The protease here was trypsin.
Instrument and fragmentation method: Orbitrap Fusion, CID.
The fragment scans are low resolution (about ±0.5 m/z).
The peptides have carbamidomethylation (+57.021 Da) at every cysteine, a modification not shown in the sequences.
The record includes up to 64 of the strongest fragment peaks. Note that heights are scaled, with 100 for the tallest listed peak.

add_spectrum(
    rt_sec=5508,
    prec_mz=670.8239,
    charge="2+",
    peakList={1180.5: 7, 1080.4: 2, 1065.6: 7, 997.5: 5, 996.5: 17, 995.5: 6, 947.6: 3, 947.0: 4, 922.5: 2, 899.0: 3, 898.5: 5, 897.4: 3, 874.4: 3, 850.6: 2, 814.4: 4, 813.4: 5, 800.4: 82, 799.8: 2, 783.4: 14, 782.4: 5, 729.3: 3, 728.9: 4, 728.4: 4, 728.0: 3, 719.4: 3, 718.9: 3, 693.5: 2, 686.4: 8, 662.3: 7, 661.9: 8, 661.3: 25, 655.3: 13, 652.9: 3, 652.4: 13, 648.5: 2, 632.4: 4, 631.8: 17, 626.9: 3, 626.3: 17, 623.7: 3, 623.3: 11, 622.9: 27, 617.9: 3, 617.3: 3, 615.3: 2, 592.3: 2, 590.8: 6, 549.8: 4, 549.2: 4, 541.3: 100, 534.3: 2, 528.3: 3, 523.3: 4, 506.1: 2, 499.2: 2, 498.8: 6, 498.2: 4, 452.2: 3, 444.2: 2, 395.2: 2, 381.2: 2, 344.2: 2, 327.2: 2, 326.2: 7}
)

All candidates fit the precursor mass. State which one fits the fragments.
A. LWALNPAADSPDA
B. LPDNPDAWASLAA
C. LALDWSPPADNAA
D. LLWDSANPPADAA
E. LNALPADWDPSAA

(D)
Matched b and y ions per candidate: 0 for A, 4 for B, 4 for C, 11 for D and 2 for E.

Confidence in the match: almost certain, 99%
Peak identities: y6+ (541.3) | b7+ (800.4) | b7-NH3+ (783.4) | y7+ (655.3) | b6+ (686.4) | prec-H2O++ (661.9) | b10+ (1065.6) | b11+ (1180.5) | y9+ (813.4) | b7-H2O+ (782.4) | y6-H2O+ (523.3) | b8+ (897.4) | b4+ (528.3) | y5+ (444.2) | b5+ (615.3) | b3-H2O+ (395.2)